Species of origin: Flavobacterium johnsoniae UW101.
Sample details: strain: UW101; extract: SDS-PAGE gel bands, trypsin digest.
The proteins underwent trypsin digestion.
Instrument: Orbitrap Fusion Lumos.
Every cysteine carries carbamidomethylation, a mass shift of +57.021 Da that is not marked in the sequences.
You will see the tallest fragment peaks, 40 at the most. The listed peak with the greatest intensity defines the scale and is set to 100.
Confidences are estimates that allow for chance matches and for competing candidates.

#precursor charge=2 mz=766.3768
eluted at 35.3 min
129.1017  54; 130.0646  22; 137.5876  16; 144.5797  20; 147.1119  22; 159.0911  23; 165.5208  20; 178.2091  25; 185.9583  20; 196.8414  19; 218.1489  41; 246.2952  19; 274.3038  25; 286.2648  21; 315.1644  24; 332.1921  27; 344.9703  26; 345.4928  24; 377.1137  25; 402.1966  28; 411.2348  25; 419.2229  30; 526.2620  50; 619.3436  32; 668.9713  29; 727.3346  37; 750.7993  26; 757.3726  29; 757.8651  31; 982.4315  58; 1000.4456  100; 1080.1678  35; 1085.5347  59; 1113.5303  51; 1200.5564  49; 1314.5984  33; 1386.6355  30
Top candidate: (+26.02)-RLDDNSWSISNAK - 90%
Modifications: an acetaldehyde adduct on the N-terminus | Monoisotopic mass: 1530.7427 Da | Error: -2.4 ppm | Intensity explained: 67% | Backbone bonds with an ion: 9 of 12 | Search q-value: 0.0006 | Residues whose order the peaks leave open: R1-D3, N5-S6
Fragment annotation: 147.11 y1, 218.15 y2, 332.19 y3, 419.22 y4, 619.34 y6, 411.23 b3, 526.26 b4, 727.33 b6, 1000.45 b8, 1113.53 b9, 1200.56 b10, 1314.60 b11, 129.10 y1-H2O, 315.16 y3-NH3, 402.20 y4-NH3, 982.43 b8-H2O, 1085.53 a9, 757.37 parent-H2O++, 757.87 parent-NH3++, 159.09 imm W